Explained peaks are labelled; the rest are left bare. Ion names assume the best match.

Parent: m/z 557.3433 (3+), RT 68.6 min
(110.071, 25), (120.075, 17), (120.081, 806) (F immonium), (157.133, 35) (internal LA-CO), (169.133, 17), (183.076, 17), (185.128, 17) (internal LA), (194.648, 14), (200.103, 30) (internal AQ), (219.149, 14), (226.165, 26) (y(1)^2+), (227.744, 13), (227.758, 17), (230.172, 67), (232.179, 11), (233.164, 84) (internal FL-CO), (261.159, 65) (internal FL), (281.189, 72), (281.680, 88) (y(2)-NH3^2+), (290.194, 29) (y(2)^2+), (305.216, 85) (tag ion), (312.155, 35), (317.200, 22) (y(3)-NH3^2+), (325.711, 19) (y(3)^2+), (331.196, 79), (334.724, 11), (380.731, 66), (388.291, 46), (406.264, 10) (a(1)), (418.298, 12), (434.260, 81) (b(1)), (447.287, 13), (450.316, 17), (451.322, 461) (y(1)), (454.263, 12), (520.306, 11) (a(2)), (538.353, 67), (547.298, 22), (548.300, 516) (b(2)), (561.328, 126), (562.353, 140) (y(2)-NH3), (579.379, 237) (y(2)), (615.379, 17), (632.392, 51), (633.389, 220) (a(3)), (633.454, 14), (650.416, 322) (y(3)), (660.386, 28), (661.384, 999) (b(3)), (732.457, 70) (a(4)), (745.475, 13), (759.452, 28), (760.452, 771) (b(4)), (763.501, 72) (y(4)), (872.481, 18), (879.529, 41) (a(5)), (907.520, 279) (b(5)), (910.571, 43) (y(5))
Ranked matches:
1. (+304.21)-ENLVFLAQK(+304.21) (confidence 99%)
Chemical formula: C65[13C]14H130N14[15N]4O20 | Calculated mass: 1669.0060 Da | Backbone bonds with an ion: 8 of 8 | Observed mass: 1669.008 Da | Residues whose order the peaks leave open: none

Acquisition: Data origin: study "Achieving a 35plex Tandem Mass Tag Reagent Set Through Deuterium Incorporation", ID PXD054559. The biological source of the sample is Homo sapiens. The sample: material: cells. enzyme=trypsin. Fragmentation was carried out by HCD.